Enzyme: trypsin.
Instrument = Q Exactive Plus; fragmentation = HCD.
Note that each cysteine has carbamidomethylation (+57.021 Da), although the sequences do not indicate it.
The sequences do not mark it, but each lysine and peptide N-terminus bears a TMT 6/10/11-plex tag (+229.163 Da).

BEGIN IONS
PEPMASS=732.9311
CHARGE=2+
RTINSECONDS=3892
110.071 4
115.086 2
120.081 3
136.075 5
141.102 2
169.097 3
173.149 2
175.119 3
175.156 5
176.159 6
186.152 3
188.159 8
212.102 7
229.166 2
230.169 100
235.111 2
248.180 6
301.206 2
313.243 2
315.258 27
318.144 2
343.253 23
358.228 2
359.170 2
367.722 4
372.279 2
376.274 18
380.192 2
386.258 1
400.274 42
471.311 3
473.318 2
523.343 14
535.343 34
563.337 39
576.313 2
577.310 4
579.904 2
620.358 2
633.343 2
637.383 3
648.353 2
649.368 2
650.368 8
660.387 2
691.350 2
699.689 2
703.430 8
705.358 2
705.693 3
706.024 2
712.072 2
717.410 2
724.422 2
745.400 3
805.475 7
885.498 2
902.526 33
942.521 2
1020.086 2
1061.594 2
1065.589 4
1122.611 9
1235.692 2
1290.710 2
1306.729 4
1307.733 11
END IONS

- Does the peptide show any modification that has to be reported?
  The answer is no.

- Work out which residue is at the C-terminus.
  That is lysine (K).

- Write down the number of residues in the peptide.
  A total of 9 residues.

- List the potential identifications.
  IGYPAPNFK
Estimated confidence: 99%

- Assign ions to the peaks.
  y1 at 376.27, y2 at 523.34, y3 at 637.38, y4^2+ at 367.72, y5 at 805.48, y6 at 902.53, y7 at 1065.59, y8 at 1122.61, b1 at 343.25, b2 at 400.27, b3 at 563.34, b4 at 660.39, b7 at 942.52, y3-NH3 at 620.36, y4-NH3 at 717.41, y6-NH3 at 885.50, a1 at 315.26, a2 at 372.28, a3 at 535.34, precursor-NH3^2+ at 724.42, internal PA-CO at 141.10, internal PA at 169.10, internal PN at 212.10, internal GYP at 318.14, internal PNF at 359.17, internal PAPN at 380.19, imm F at 120.08, imm Y at 136.08, tag ion at 230.17

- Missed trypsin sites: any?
  None present.